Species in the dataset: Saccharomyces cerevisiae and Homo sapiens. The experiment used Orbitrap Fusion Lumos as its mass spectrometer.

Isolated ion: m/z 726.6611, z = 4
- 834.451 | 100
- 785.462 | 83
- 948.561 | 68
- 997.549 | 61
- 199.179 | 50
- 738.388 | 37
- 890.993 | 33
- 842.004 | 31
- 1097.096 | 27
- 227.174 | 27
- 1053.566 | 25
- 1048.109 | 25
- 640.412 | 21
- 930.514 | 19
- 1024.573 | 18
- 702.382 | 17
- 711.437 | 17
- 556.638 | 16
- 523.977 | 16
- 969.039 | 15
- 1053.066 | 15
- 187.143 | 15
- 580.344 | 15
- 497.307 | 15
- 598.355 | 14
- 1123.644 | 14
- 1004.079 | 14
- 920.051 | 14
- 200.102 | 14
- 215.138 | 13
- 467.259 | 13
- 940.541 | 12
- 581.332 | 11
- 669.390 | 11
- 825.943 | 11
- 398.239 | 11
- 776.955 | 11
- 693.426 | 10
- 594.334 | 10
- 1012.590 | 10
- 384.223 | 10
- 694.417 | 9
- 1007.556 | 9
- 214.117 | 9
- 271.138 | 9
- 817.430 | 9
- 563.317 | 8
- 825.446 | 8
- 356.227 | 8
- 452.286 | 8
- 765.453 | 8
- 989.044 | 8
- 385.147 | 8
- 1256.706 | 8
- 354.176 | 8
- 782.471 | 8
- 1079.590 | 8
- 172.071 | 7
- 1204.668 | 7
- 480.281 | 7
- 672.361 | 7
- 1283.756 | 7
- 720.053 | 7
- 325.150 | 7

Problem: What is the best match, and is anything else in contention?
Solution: LLGNVTIAQGGVLPNIHQNLLPKKS(+79.97)AK [confident]

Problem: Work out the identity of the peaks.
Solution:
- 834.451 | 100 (y14++)
- 785.462 | 83 (y14-H3PO4++)
- 948.561 | 68 (y18-H3PO4++)
- 997.549 | 61 (y18++)
- 199.179 | 50 (a2)
- 738.388 | 37 (y6)
- 890.993 | 33 (y15++)
- 842.004 | 31 (y15-H3PO4++)
- 1097.096 | 27 (y20++)
- 227.174 | 27 (b2)
- 1053.566 | 25 (y19-NH3++ M+1)
- 1048.109 | 25 (y20-H3PO4++)
- 640.412 | 21 (y6-H3PO4)
- 930.514 | 19 (unknown)
- 1024.573 | 18 (b11)
- 702.382 | 17 (unknown)
- 711.437 | 17 (b7)
- 556.638 | 16 (y14+++)
- 523.977 | 16 (unknown)
- 969.039 | 15 (y17++)
- 1053.066 | 15 (y19-NH3++)
- 187.143 | 15 (internal-TI-CO)
- 580.344 | 15 (b6-H2O)
- 497.307 | 15 (b5)
- 598.355 | 14 (b6)
- 1123.644 | 14 (b12)
- 1004.079 | 14 (unknown)
- 920.051 | 14 (y17-H3PO4++)
- 200.102 | 14 (internal-AQ)
- 215.138 | 13 (internal-TI)
- 467.259 | 13 (unknown)
- 940.541 | 12 (unknown)
- 581.332 | 11 (b6-NH3)
- 669.390 | 11 (unknown)
- 825.943 | 11 (y14-NH3++)
- 398.239 | 11 (b4)
- 776.955 | 11 (unknown)
- 693.426 | 10 (b7-H2O)
- 594.334 | 10 (y15+++)
- 1012.590 | 10 (y19-H3PO4++)
- 384.223 | 10 (internal-LGNV)
- 694.417 | 9 (b7-NH3)
- 1007.556 | 9 (b11-NH3)
- 214.117 | 9 (internal-NV)
- 271.138 | 9 (internal-GNV)
- 817.430 | 9 (unknown)
- 563.317 | 8 (unknown)
- 825.446 | 8 (y14-H2O++)
- 356.227 | 8 (unknown)
- 452.286 | 8 (unknown)
- 765.453 | 8 (b8-NH3)
- 989.044 | 8 (y18-NH3++)
- 385.147 | 8 (y3)
- 1256.706 | 8 (unknown)
- 354.176 | 8 (unknown)
- 782.471 | 8 (b8)
- 1079.590 | 8 (unknown)
- 172.071 | 7 (internal-GN)
- 1204.668 | 7 (unknown)
- 480.281 | 7 (b5-NH3)
- 672.361 | 7 (y11++)
- 1283.756 | 7 (unknown)
- 720.053 | 7 (unknown)
- 325.150 | 7 (unknown)

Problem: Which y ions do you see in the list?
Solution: y3, y6, y11, y14, y15, y17, y18 and y20.

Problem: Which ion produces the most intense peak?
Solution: m/z 834.451 is assigned as y14++, that is, the last 14 residues (PNIHQNLLPKKSAK), charge 2+.